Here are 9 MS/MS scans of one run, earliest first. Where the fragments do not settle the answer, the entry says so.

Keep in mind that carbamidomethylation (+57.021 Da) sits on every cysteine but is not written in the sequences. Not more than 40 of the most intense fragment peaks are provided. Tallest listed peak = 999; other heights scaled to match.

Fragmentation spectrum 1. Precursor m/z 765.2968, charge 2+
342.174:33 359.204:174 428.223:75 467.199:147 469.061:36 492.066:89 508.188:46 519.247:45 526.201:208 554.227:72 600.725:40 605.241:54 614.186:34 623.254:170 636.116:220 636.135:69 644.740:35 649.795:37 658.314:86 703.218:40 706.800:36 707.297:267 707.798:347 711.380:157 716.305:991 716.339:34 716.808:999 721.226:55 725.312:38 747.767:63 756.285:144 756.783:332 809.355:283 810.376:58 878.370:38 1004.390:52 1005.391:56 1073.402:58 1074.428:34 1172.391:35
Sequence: NQSHSS(+79.97)PSVS(+79.97)PSR
Confidence: 98%
Competing matches: none found
Interpreted peaks:
  342.174 y3-NH3+
  359.204 y3+
  428.223 y4-H3PO4+
  467.199 b4+
  508.188 y4-H2O+
  526.201 y4+
  554.227 b5+
  600.725 y10++
  623.254 b6-H3PO4+
  703.218 b6-H2O+
  711.380 y7-H3PO4+
  716.305 precursor-H3PO4++
  716.808 precursor-H3PO4++ M+1
  721.226 b6+
  756.285 precursor-H2O++
  756.783 precursor-NH3++
  809.355 y7+
  878.370 y8-H3PO4+
  1004.390 b9+
  1005.391 b9+ M+1
  1073.402 b10-H3PO4+

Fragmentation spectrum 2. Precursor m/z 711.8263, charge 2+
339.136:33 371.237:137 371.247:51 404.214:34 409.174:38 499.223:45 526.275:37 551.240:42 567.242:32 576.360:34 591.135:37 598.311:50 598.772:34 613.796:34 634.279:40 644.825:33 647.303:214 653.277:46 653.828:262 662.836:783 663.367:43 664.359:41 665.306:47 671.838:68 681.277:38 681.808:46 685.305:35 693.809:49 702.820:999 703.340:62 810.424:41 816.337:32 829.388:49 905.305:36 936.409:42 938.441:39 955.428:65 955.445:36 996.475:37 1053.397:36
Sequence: EPEAASSRGS(+79.97)PVR
Confidence: 70%
Competing matches: EPEAAS(+79.97)SRGSPVR [10%]; EPEAASS(+79.97)RGSPVR [10%]
Localization is not certain.
Interpreted peaks (top candidate):
  371.237 y3+
  409.174 b4-H2O+
  567.242 b6-H2O+
  598.311 y12-H3PO4++
  598.772 y11++
  647.303 y12++
  662.836 precursor-H3PO4++
  702.820 precursor-H2O++
  996.475 y9+

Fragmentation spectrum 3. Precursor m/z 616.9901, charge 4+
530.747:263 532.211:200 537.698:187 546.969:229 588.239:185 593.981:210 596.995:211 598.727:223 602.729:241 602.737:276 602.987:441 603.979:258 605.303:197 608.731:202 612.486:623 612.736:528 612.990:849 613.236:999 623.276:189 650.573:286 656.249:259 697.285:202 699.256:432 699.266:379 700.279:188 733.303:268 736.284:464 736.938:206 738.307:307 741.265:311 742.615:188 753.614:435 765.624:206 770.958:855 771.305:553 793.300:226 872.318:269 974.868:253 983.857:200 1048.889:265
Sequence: GPSQEEEDNHS(+79.97)DEEDRASEPK
Confidence: 40%
Competing matches: GPSQEEEDNHSDEEDRAS(+79.97)EPK [25%]; GPS(+79.97)QEEEDNHSDEEDRASEPK [25%]
Localization is not certain.
Interpreted peaks (top candidate):
  530.747 y9++
  602.737 y20++++
  602.987 y20++++ M+1
  612.486 precursor-H2O++++
  612.736 precursor-NH3++++
  612.990 precursor-NH3++++ M+1
  613.236 y15+++
  656.249 y16+++
  699.266 y17+++
  700.279 internal PSQEEE
  741.265 b19+++
  770.958 y19+++
  872.318 b8+
  974.868 y16-H2O++
  983.857 y16++

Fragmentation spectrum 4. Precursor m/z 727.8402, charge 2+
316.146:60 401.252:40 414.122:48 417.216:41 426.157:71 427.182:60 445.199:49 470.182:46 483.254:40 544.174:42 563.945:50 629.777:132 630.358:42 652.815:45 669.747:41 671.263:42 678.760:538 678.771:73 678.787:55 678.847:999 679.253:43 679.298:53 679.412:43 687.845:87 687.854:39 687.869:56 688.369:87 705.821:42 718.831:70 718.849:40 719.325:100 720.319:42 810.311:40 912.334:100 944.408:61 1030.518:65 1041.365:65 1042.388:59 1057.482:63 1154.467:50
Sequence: TRS(+79.97)QEQEVLER
Confidence: 65%
Competing matches: T(+79.97)RSQEQEVLER [25%]
Localization is not certain.
Interpreted peaks (top candidate):
  470.182 b7++
  678.847 precursor-H3PO4++
  718.831 precursor-H2O++
  719.325 precursor-NH3++
  810.311 b6+
  1030.518 y8+

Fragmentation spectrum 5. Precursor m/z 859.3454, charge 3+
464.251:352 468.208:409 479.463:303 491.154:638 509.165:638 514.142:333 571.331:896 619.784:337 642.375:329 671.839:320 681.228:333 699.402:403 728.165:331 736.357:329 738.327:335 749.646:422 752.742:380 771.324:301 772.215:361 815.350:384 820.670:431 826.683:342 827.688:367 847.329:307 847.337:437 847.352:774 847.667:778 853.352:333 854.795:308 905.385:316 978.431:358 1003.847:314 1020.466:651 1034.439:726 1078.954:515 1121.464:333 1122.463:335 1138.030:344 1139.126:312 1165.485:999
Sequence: CSSSSGGGSS(+79.97)GDEDGLELDGAPGGGKR
Confidence: 75%
Competing matches: CSSSSGGGS(+79.97)SGDEDGLELDGAPGGGKR [10%]
Localization is not certain.
Interpreted peaks (top candidate):
  464.251 y10++
  491.154 b5-H2O+
  509.165 b5+
  571.331 y6+
  642.375 y7+
  699.402 y8+
  826.683 precursor-H3PO4+++
  853.352 precursor-H2O+++
  905.385 y18++
  1034.439 y22++
  1121.464 y24++

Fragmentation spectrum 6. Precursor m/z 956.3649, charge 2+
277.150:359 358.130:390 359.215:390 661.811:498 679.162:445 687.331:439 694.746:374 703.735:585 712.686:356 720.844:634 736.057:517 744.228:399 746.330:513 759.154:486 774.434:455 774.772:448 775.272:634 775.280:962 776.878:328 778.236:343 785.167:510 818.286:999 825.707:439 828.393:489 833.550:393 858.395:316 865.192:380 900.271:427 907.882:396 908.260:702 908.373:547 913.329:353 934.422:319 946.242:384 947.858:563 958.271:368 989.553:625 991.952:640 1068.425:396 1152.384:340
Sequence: YLSPGWGS(+79.97)ASEEEPS(+79.97)R
Confidence: 30%
Competing matches: YLSPGWGS(+79.97)AS(+79.97)EEEPSR [20%]
Localization is not certain.
Interpreted peaks (top candidate):
  277.150 b2+
  774.772 y13++
  775.272 y13++ M+1
  818.286 y14++
  913.329 y7+
  947.858 precursor-NH3++
  1068.425 b10-H2O+

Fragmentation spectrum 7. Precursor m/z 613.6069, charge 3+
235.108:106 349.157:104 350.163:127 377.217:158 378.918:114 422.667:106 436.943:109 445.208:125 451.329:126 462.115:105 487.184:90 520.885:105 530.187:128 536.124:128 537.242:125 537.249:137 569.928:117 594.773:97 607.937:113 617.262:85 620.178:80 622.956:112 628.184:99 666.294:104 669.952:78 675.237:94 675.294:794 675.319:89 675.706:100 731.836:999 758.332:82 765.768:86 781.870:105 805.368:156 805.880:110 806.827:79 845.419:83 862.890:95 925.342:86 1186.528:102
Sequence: GGDFLY(+79.97)SDREIEVMK
Confidence: 85%
Competing matches: none found
Interpreted peaks:
  377.217 y3+
  537.249 y12+++
  607.937 precursor-NH3+++
  666.294 y10-H2O++
  675.294 y10++
  731.836 y11++
  805.368 y12++
  862.890 y13++

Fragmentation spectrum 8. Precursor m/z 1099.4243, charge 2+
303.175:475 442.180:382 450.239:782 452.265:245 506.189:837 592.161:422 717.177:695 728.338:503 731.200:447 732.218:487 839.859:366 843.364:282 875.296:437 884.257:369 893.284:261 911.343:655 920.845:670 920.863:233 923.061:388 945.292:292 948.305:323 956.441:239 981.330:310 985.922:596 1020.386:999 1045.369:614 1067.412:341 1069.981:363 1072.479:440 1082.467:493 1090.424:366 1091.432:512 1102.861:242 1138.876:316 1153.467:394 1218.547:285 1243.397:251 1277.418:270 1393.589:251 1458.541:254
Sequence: SAAEM(+15.99)Y(+79.97)GSSFDLDYDFQR
Confidence: 65%
Competing matches: SAAEM(+15.99)YGSS(+79.97)FDLDYDFQR [25%]; SAAEM(+15.99)YGS(+79.97)SFDLDYDFQR [10%]
Localization is not certain.
Interpreted peaks (top candidate):
  303.175 y2+
  450.239 y3+
  506.189 b5+
  728.338 y5+
  731.200 b6-H2O+
  843.364 y6+
  893.284 b8+
  911.343 y14-H2O++
  956.441 y7+
  1020.386 y16++
  1090.424 precursor-H2O++
  1218.547 y9+

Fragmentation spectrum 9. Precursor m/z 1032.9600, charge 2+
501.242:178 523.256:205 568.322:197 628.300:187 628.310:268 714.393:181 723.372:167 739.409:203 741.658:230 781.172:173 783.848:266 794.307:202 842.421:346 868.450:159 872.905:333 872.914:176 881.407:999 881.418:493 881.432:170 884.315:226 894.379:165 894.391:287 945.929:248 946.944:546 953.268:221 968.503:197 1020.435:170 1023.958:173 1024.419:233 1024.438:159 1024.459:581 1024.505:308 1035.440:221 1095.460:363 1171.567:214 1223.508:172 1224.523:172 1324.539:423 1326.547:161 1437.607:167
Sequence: SSEPVQLTEAETEY(+79.97)FVR
Confidence: 80%
Competing matches: SSEPVQLTEAET(+79.97)EYFVR [5%]
Localization is not certain.
Interpreted peaks (top candidate):
  628.300 b6+
  723.372 b7-H2O+
  842.421 b8+
  872.905 y14-NH3++
  881.407 y14++
  894.379 y6+
  945.929 y15++
  1023.958 precursor-H2O++
  1024.438 precursor-NH3++
  1024.505 b10-H2O+
  1171.567 b11+
  1223.508 y9+
  1324.539 y10+
  1437.607 y11+

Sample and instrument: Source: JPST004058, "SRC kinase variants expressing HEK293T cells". The sample was taken from Homo sapiens. Experimental condition: strain: HEK293T; material: cell lysate; extract: TiO2 phosphopeptide enrichment. Digested with trypsin.